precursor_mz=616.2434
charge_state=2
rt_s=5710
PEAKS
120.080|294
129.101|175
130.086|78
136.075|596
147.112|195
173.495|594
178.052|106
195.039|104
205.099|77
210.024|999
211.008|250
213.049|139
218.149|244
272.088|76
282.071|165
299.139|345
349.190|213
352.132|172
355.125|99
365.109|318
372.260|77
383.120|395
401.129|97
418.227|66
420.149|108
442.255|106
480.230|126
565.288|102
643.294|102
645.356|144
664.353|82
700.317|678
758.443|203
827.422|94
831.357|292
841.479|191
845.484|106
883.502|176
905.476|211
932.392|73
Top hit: DN(-17.03)STMGYMMAK (moderate)
Marked peaks: 129.10 y1-H2O, 130.09 y1-NH3, 136.08 imm. Y, 147.11 y1, 195.04 b2-H2O, 213.05 b2, 218.15 y2, 272.09 a3, 282.07 b3-H2O, 349.19 y3, 352.13 int. MGY, 383.12 b4-H2O, 401.13 b4, 480.23 y4, 643.29 y5, 700.32 y6, 831.36 y7, 932.39 y8

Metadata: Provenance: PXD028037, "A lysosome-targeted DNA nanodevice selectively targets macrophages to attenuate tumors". The sample was sourced from Mus musculus. The digest was prepared with trypsin. Precursors were fragmented using HCD; instrument: Orbitrap Fusion Lumos.